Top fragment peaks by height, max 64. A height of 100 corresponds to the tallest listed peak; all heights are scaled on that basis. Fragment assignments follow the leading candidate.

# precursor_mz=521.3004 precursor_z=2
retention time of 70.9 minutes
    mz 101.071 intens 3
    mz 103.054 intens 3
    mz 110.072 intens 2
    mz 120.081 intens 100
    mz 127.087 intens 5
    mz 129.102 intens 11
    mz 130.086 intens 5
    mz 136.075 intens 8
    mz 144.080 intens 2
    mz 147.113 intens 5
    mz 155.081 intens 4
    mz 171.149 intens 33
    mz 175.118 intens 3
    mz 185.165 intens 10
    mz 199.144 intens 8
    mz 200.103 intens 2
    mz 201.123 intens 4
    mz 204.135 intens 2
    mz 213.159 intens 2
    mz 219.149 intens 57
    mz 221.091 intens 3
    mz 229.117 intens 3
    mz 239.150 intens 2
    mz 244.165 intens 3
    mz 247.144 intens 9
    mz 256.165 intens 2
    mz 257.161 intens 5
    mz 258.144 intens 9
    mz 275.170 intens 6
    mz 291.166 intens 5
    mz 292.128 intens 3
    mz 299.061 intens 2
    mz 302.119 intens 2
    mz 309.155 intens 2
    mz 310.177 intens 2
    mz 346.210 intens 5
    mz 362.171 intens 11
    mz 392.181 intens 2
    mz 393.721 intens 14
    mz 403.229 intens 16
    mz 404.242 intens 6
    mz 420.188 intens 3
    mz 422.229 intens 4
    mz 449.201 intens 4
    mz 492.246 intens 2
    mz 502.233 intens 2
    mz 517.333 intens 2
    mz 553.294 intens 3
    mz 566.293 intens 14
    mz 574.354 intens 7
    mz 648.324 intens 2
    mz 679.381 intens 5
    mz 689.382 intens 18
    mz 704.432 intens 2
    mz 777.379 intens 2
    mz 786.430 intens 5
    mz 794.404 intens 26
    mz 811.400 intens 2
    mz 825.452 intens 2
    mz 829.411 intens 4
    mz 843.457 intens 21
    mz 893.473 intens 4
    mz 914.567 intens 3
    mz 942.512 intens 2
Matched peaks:
  129.102 y1-H2O+
  130.086 y1-NH3+
  147.113 y1+
  171.149 a2+
  199.144 b2+
  204.135 y2+
  256.165 b3+
  258.144 LSG internal
  291.166 y3+
  393.721 y8++
  404.242 y4+
  422.229 y9++
  517.333 y5+
  574.354 y6+
  689.382 y7+
  786.430 y8+
  825.452 y9-H2O+
  843.457 y9+
  942.512 y10+
Top hit: VVGPN(deam)GLLSGK, 99%
Mass error: -0.3 ppm; Explained intensity: 31%; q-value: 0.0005; Observed mass: 1040.586 Da

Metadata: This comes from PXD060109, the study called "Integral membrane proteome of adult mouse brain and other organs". The sample was taken from Mus musculus. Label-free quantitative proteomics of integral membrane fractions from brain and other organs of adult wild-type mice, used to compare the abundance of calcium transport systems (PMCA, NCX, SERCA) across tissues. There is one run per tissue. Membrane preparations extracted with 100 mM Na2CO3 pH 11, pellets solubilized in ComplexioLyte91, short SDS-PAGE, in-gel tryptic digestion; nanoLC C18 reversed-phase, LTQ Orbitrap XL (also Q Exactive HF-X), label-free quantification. Sample conditions: genotype: wild type; material: kidney; extract: integral membrane fraction (carbonate-extracted); time: adult. Digestion: trypsin.